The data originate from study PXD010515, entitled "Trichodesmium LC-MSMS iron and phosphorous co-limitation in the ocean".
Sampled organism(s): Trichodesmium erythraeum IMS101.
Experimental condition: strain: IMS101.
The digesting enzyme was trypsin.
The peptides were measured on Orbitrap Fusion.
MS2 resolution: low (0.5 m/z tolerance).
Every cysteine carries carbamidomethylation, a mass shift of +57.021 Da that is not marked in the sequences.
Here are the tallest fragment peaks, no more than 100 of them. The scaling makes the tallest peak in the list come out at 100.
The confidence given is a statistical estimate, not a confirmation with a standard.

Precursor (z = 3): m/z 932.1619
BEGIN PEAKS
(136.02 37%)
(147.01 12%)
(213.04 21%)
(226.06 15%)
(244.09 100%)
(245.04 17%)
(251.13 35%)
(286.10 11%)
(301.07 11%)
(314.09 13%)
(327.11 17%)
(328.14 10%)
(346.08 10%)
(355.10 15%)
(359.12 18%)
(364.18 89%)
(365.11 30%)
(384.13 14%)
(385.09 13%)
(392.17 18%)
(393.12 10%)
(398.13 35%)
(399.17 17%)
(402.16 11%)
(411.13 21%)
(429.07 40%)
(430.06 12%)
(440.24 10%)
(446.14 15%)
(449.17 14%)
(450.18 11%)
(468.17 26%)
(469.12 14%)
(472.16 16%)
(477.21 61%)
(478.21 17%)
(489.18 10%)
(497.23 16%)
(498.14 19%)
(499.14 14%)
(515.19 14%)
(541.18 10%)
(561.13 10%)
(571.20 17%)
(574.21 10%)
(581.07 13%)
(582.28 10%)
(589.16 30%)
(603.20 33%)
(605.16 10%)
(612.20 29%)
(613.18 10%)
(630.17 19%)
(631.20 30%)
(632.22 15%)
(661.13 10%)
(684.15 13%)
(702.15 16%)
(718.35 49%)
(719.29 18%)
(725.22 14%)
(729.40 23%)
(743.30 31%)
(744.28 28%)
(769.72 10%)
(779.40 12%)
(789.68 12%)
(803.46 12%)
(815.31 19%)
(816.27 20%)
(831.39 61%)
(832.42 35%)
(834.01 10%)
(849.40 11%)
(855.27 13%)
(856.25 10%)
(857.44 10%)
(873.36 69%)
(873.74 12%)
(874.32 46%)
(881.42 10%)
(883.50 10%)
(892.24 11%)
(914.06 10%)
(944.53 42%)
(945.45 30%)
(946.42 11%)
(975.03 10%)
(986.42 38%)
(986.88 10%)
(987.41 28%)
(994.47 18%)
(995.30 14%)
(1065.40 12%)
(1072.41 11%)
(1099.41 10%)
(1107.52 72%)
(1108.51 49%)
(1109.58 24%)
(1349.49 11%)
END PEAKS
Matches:
- LHLIPSGILYPDTDCIIGSGTVIDPK | 0.99
Molecular formula: C126H204N30O39S
Precursor mass error: +0.6 ppm
Matched intensity: 47%
Cleavages seen: 19 of 25
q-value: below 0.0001
Observed mass: 2793.464 Da
Residues the ladder does not order: L1-H2, S6-G7, D12-C15, G20-T21
Matched peaks: 147.01: y1; 244.09: y2; 359.12: y3; 472.16: y4; 571.20: y5; 729.40: y7; 816.27: y8; 873.36: y9; 986.42: y10; 1099.41: y11; 251.13: b2; 364.18: b3; 477.21: b4; 574.21: b5; 718.35: b7; 831.39: b8; 944.53: b9; 1107.52: b10; 603.20: b11++; 226.06: y2-H2O; 803.46: a8; 136.02: Imm-Y; 365.11: b3 M+1; 478.21: b4 M+1; 719.29: b7 M+1; 832.42: b8 M+1; 945.45: b9 M+1; 1108.51: b10 M+1